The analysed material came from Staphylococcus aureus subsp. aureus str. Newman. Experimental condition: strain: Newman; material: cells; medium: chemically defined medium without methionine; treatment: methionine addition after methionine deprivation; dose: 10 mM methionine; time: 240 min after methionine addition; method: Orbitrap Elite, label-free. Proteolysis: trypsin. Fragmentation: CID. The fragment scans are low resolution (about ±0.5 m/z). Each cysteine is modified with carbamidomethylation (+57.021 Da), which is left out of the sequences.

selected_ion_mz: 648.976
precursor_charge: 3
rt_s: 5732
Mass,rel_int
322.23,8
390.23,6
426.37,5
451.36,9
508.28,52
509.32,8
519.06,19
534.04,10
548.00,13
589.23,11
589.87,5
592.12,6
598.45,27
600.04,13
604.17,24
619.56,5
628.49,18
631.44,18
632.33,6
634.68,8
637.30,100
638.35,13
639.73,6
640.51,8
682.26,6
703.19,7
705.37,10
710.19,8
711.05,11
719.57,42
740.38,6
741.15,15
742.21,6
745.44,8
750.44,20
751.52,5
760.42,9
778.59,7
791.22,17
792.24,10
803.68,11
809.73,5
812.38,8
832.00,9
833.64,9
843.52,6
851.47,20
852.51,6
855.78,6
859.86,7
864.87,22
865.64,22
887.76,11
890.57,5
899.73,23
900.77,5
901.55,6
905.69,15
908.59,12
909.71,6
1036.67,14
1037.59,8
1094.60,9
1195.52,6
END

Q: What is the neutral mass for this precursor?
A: Evaluating 3 × (m/z − 1.00728) gives 1943.906 Da.

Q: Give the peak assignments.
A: 322.23 -> y(2) +FR; 451.36 -> y(3) +E; 508.28 -> y(4) +G; 637.30 -> y(5) +E; 750.44 -> y(6) +I; 851.47 -> y(7) +T; 426.37 -> y(7)++; 778.59 -> y(12)++; 390.23 -> b(3) +NFK; 745.44 -> b(6) +PEE; 908.59 -> b(7) +Y; 1094.60 -> b(8) +W; 548.00 -> b(8)++; 1195.52 -> b(9) +T; 598.45 -> b(9)++; 719.57 -> b(11)++ +IE; 812.38 -> b(13)++ +GE; 509.32 -> y(4) M+1; 638.35 -> y(5) M+1; 751.52 -> y(6) M+1; 852.51 -> y(7) M+1; 909.71 -> b(7) M+1

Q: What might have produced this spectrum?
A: NFKPEEYWTIEGEFR (firm, 99%)

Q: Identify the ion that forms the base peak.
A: Identity of m/z 637.30: y(5) - the last 5 residues (EGEFR), charge 1+.